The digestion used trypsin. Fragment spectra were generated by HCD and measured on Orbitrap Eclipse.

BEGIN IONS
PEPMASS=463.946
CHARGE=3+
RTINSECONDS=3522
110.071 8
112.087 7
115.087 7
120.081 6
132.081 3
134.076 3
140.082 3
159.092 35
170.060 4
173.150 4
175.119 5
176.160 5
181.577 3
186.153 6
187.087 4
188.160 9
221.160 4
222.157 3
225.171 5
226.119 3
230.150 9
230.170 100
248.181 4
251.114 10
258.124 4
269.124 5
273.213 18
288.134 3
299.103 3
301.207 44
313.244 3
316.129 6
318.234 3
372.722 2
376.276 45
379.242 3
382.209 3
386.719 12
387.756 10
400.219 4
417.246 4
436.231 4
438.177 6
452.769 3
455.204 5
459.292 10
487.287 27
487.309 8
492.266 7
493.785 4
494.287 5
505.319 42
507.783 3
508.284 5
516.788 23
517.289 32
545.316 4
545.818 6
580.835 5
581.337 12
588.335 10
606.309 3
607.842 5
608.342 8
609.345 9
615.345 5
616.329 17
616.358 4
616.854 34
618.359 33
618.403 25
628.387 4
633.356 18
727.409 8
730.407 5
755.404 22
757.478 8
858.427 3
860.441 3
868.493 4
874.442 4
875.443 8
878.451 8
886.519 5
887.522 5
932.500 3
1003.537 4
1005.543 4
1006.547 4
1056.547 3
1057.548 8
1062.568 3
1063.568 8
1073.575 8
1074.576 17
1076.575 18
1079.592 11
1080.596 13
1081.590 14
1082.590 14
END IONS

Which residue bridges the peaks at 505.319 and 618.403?
For a gap of 113.084, the match is leucine or isoleucine (L/I), with residue mass 113.084.

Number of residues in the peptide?
Peptide length = 7 residues.

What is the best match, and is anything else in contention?
1. [TMT6plex]-AWERLEK[TMT6plex] - 99%

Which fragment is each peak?
376.276 -> y1, 505.319 -> y2, 618.403 -> y3, 387.756 -> y4(2+), 545.316 -> y6(2+), 301.207 -> b1, 487.287 -> b2, 616.329 -> b3, 386.719 -> b4(2+), 507.783 -> b6(2+), 487.309 -> y2-H2O, 757.478 -> y4-NH3, 379.242 -> y4-NH3(2+), 886.519 -> y5-NH3, 755.404 -> b4-NH3, 868.493 -> b5-NH3, 273.213 -> a1, 459.292 -> a2, 588.335 -> a3, 112.087 -> immonium R-NH3, 159.092 -> immonium W, 230.170 -> tag ion, 887.522 -> y5-NH3 13C

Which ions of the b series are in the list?
b1, b2, b3, b4 and b6.

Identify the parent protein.
Spectrin beta chain, non-erythrocytic 1 (Sptbn1, Q62261), residues 395 to 401 (other genes whose proteins hold it: 1).

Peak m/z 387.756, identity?
The peak at m/z 387.756 is assigned to y4(2+), which represents the last 4 residues (RLEK), charge 2+.

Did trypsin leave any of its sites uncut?
Cleavage was missed after R4, for a total of 1.